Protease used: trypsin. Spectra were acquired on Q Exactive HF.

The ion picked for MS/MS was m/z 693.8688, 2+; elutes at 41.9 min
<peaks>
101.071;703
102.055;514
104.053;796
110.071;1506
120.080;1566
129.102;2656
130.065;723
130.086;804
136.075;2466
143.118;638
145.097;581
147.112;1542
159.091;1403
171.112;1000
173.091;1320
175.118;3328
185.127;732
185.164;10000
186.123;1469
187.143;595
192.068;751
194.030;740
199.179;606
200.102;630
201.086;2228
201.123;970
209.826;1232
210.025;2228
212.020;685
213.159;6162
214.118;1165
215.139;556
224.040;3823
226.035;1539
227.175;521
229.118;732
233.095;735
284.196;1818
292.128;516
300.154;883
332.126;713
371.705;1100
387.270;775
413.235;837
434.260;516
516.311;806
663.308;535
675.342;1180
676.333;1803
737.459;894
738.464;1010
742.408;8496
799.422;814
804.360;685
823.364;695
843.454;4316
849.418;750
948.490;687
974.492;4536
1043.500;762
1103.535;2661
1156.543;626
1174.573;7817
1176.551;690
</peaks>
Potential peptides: {"LVAEMTPEELVR": 0.99}
Calculated monoisotopic mass: 1385.7225 Da
Explained intensity: 58%
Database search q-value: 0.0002
Observed mass: 1385.723 Da
Residues whose order the peaks leave open: L1-V2, P7-E8, L10-V11
Peak labels:
<peaks>
101.071;703 [?]
102.055;514 [imm(E)]
104.053;796 [imm(M)]
110.071;1506 [?]
120.080;1566 [?]
129.102;2656 [?]
130.065;723 [?]
130.086;804 [?]
136.075;2466 [?]
143.118;638 [VA-CO internal]
145.097;581 [?]
147.112;1542 [?]
159.091;1403 [?]
171.112;1000 [VA internal]
173.091;1320 [AE-CO internal]
175.118;3328 [y1]
185.127;732 [?]
185.164;10000 [a2]
186.123;1469 [?]
187.143;595 [?]
192.068;751 [?]
194.030;740 [?]
199.179;606 [?]
200.102;630 [?]
201.086;2228 [AE internal]
201.123;970 [?]
209.826;1232 [?]
210.025;2228 [?]
212.020;685 [?]
213.159;6162 [b2]
214.118;1165 [?]
215.139;556 [?]
224.040;3823 [?]
226.035;1539 [?]
227.175;521 [?]
229.118;732 [?]
233.095;735 [MT internal]
284.196;1818 [b3]
292.128;516 [?]
300.154;883 [VAE internal]
332.126;713 [AEM internal]
371.705;1100 [y6(2+)]
387.270;775 [y3]
413.235;837 [b4]
434.260;516 [?]
516.311;806 [y4]
663.308;535 [?]
675.342;1180 [?]
676.333;1803 [?]
737.459;894 [?]
738.464;1010 [?]
742.408;8496 [y6]
799.422;814 [?]
804.360;685 [?]
823.364;695 [?]
843.454;4316 [y7]
849.418;750 [?]
948.490;687 [?]
974.492;4536 [y8]
1043.500;762 [?]
1103.535;2661 [y9]
1156.543;626 [?]
1174.573;7817 [y10]
1176.551;690 [?]
</peaks>